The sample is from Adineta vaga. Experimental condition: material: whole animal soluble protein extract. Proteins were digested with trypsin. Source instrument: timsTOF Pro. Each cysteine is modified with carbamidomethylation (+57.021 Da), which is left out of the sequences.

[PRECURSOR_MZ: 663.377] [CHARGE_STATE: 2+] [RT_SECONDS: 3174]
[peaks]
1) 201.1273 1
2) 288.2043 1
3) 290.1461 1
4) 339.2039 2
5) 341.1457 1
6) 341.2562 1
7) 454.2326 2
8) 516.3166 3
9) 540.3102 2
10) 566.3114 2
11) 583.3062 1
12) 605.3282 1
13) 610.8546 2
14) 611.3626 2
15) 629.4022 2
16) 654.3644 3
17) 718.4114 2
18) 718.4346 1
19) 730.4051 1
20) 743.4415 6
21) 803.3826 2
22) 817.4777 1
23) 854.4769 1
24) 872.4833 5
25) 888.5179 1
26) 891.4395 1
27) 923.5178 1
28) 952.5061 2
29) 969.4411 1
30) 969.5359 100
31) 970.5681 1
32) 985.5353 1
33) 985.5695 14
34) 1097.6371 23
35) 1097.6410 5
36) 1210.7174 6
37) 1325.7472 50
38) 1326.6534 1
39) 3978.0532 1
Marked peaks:
  290.15 y2 +DR
  516.32 y4 +LI
  629.40 y5 +L
  743.44 y6 +N
  872.48 y7 +E
  969.54 y8 +P
  1097.64 y9 +K
  1210.72 y10 +L
  583.31 b5
  923.52 b8 +NLL
  854.48 y7-H2O
  952.51 y8-NH3
  540.31 y9-H2O²⁺
  339.20 b3-H2O
  201.13 a2
  654.36 precursor-H2O²⁺
  1325.75 precursor
  341.15 int PEN
  454.23 int PENL
Best hit: DLKPENLLIDR
Probability: 0.50
Other possibilities: DLKPENILLDR (0.50)
Measured neutral mass: 1324.739 Da
Apparently also in the isolation window: VKLPAVITTDLR [z=2] - y2 288.20, b3 341.26, y5 605.33, y6 718.41, y7 817.48, y8 888.52, y9 985.57